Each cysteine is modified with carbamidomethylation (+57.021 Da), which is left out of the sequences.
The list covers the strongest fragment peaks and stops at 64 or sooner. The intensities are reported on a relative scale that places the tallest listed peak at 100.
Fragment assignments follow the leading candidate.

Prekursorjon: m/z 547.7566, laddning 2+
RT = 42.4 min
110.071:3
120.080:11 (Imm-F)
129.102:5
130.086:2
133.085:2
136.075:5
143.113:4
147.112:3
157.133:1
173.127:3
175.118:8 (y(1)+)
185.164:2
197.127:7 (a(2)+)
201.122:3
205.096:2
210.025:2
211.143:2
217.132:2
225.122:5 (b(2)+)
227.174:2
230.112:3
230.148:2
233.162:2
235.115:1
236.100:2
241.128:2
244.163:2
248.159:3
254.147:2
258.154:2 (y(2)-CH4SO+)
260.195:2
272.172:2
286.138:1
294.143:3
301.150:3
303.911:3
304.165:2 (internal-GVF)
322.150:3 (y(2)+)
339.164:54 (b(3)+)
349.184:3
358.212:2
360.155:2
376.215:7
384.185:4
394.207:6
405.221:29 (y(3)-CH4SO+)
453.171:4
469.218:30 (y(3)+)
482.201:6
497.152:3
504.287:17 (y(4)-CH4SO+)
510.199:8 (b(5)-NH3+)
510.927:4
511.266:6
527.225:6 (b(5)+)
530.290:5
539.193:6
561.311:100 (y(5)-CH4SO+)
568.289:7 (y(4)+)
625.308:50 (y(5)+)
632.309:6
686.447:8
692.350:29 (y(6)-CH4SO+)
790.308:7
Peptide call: [-17.0265]-QLNMGVFM[+15.9949]R - confident
Modified residues: cyclisation to pyroglutamate on the N-terminus and oxidation on M8 | Precursor error: -5.7 ppm | Bond coverage: 7 of 8 | Protein: 60S ribosomal protein L7 (PPAR00522_LOCUS6996, A0A7S0YHE6) | Location: 107-115

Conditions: Organism(s): Polytomella sp. SAG 198.80. Sample conditions: strain: SAG 198.80; material: cells; medium: HAP medium with acetate (1 gC/L); time: exponential growth phase. Digestion protease: trypsin. The peptides were measured on Q Exactive HF.